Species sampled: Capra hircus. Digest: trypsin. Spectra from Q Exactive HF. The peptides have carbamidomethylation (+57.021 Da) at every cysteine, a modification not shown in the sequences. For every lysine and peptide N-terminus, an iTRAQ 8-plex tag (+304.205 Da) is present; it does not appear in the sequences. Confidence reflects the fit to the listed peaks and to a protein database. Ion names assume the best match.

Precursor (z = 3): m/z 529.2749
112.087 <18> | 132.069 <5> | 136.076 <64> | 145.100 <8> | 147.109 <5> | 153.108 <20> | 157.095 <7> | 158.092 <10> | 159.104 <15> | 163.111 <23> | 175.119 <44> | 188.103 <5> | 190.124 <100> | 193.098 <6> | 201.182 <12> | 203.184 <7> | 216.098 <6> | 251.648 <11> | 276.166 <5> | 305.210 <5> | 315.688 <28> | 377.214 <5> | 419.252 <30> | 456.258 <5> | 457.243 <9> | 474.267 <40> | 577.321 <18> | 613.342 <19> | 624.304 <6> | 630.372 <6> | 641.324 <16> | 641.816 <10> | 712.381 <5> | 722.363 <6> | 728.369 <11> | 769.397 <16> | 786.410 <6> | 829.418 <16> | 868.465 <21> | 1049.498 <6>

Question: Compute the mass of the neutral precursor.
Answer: Using (m/z − 1.00728) × 3, the mass is 1584.803 Da.

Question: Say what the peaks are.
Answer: y1 = 175.119 | y2 = 276.166 | y3 = 377.214 | y4 = 474.267 | y5 = 630.372 | y5^2 = 315.688 | b1 = 419.252 | b3 = 577.321 | y1-NH3 = 158.092 | y4-H2O = 456.258 | y4-NH3 = 457.243 | y5-NH3 = 613.342 | y6-NH3 = 728.369 | y7-NH3 = 829.418 | y9-NH3 = 1049.498 | immonium R-NH3 = 112.087 | immonium Y = 136.076

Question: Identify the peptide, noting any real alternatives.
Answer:
* NTGYTDRPTTR, 99%

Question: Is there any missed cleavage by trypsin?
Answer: None.

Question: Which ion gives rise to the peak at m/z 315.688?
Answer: The peak at m/z 315.688 belongs to y5^2, i.e. the last 5 residues (RPTTR), charge 2+.

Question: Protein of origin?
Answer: ADP-ribosylation factor GTPase-activating protein 3 (A0A8C2QR14), residues 425 to 435 (not unique: other genes encoding it, 8).